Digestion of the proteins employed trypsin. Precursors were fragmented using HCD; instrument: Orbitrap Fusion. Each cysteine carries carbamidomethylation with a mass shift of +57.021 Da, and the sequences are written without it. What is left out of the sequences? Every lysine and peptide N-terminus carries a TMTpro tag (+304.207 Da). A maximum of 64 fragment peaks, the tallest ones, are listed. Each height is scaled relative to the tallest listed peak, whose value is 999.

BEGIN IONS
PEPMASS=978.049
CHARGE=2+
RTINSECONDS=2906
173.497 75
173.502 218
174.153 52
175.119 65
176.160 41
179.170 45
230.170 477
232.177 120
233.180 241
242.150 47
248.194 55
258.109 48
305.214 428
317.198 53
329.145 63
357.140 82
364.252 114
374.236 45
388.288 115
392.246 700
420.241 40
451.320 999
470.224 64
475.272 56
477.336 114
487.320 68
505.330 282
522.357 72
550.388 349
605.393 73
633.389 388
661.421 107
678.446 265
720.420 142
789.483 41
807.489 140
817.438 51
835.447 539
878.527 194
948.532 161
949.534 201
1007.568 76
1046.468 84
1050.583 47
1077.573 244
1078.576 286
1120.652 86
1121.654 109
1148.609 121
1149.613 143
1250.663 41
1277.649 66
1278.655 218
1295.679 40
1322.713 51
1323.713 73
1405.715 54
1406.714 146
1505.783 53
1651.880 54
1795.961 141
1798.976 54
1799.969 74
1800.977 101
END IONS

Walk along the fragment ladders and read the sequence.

Precursor: m/z 978.049; charge: 2+; neutral mass: 1954.083 Da.

y series, read from the C-terminus, starting from water plus a proton (19.018):
y1 451.320: +432.302 = K(+304.21)
y2 550.388: +99.068 = V
y3 678.446: +128.058 = Q
y4 807.489: +129.043 = E
y5 878.527: +71.038 = A
y6 1007.568: +129.041 = E
y7 1120.652: +113.084 = L/I
y9 1322.713: +202.061 = possibly A + M, or D + S (order not shown)
Remaining mass between the last y ion and MH+: 632.38 = an unresolved gap

b series (read from the N-terminus; start 1.007, a proton):
b1 392.246: +391.239 = S with the terminal +304.21
b2 505.330: +113.084 = L/I
b3 633.389: +128.059 = Q
b4 720.420: +87.031 = S
b5 835.447: +115.027 = D
b6 948.532: +113.085 = L/I
b7 1077.573: +129.041 = E
b8 1148.609: +71.036 = A
b9 1277.649: +129.040 = E
b10 1405.715: +128.066 = Q
The gap from the last b ion to the whole peptide (MH+, less water) is 531.37, which corresponds to possibly K(+304.21) + V (order not shown)

Matched to SLQSDLEAEQVK, 1954.087 Da calc. Caveat: nothing in these steps tells L from I.

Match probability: 99%
Peak annotations:
int LQ: 242.15
int EQ: 258.11
intact tag: 305.21
int AEQ: 329.15
a1: 364.25
b1: 392.25
y1: 451.32
a2: 477.34
b2-H2O: 487.32
b2: 505.33
y2: 550.39
a3: 605.39
b3: 633.39
y3-NH3: 661.42
y3: 678.45
b4: 720.42
y4-H2O: 789.48
y4: 807.49
b5-H2O: 817.44
b5: 835.45
y5: 878.53
b6: 948.53
y6: 1007.57
b7: 1077.57
b7 iso1: 1078.58
y7: 1120.65
y7 iso1: 1121.65
b8: 1148.61
b8 iso1: 1149.61
b9: 1277.65
y9: 1322.71
y9 iso1: 1323.71
b10: 1405.72